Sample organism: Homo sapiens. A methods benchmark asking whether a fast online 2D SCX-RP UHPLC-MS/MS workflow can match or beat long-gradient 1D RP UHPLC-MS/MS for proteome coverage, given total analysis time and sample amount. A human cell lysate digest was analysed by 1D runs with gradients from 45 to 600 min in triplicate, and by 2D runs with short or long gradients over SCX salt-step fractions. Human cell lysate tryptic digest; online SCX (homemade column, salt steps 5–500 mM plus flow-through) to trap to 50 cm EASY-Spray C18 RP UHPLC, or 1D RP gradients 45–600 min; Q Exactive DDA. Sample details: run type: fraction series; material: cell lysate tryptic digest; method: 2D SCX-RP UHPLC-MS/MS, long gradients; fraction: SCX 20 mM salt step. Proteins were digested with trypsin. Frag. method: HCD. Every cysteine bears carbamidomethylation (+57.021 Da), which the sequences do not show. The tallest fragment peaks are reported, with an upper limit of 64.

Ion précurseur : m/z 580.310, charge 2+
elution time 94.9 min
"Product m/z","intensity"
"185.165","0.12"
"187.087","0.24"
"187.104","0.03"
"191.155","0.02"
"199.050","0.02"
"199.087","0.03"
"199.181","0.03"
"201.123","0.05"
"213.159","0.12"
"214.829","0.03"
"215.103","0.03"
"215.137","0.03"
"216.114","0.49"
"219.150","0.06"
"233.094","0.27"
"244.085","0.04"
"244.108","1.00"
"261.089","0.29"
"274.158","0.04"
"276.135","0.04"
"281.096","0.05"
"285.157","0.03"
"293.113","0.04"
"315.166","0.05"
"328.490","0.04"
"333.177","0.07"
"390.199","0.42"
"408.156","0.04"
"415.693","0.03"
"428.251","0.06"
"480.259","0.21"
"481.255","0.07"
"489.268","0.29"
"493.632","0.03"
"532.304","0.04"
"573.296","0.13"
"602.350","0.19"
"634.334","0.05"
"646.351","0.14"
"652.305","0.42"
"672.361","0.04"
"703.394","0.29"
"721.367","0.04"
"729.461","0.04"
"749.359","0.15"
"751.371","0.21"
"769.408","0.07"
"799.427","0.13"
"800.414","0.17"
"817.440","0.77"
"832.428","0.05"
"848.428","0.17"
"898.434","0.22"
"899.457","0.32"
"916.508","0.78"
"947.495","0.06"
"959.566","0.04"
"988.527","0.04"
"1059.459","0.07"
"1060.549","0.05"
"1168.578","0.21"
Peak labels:
333.177 y3 +GQ(+0.98)K
390.199 y4 +G
489.268 y5 +V
602.350 y6 +L
703.394 y7 +T
817.440 y8 +N
916.508 y9 +V
244.108 b2 +GW
315.166 y3-H2O
799.427 y8-H2O
800.414 y8-NH3
216.114 a2
215.137 internal TL
428.251 internal VNTL
Peptide call: GWVNTLVGGQ(+0.98)K (very strong)
Modified residues: deamidation on Q10; Monoisotopic mass: 1158.6033 Da; Bonds covered: 7 of 10; Source protein: Insulin-degrading enzyme (IDE, P14735); Residues: 354-364; Protein's organism: Homo sapiens; Order not shown by the fragments: G1-W2, G9-K11
Another precursor seems to contribute: VLVVDQLSMR (2+), giving b2 213.159, y5 634.334, y6 749.359, y7 848.428, y8 947.495